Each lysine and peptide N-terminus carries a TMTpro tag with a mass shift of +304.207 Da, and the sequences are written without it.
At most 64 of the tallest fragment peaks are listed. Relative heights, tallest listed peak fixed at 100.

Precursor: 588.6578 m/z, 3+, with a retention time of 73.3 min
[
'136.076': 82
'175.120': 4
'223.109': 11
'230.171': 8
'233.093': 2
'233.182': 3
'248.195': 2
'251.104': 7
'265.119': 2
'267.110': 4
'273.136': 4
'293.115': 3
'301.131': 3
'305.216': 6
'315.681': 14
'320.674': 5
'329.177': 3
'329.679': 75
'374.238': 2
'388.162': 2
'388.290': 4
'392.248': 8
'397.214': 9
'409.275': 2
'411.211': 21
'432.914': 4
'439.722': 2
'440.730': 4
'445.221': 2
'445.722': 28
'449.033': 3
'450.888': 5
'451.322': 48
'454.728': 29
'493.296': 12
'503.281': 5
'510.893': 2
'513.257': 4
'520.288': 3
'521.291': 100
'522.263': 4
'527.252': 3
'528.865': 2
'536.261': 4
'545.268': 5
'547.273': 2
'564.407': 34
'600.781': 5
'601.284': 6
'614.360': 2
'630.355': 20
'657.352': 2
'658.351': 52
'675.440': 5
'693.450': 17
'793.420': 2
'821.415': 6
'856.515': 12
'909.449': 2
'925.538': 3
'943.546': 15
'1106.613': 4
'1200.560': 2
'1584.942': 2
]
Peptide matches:
#1 SEHYSYELK | 99%
Mods: only the fixed ones
Elemental formula: C68[13C]14H124N14[15N]4O24
Mass error: +7.3 ppm
Backbone bonds with an ion: 8 of 8
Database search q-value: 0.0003
Source protein: Beta-hexosaminidase subunit beta (Hexb, P20060)
Protein's organism: Mus musculus
Residues whose order the peaks leave open: none
Identified fragments:
521.291: b2
136.076: imm Y
329.679: b3(2+)
658.351: b3
451.322: y1
564.407: y2
454.728: b5(2+)
445.722: b5-H2O(2+)
411.211: b4(2+)
630.355: a3
693.450: y3
943.546: y5
856.515: y4
493.296: a2
223.109: YS-CO internal
392.248: b1
251.104: YS internal
305.216: intact tag
601.284: b7(2+) M+1
821.415: b4
503.281: b2-H2O
675.440: y3-H2O
320.674: b3-H2O(2+)
600.781: b7(2+)
536.261: b6(2+)
273.136: HY-CO internal
1106.613: y6
267.110: EH internal
527.252: b6-H2O(2+)
293.115: YE internal
925.538: y5-H2O
301.131: HY internal
793.420: a4
1200.560: b7
233.093: YS-H2O internal
265.119: YE-CO internal
388.162: HYS internal

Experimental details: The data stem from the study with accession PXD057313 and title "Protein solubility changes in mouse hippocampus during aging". Species of origin: Mus musculus. Sample details: run type: fraction series; material: hippocampus; fraction: 40. The protease here was trypsin. Acquisition details: instrument Orbitrap Exploris 480, fragmentation HCD.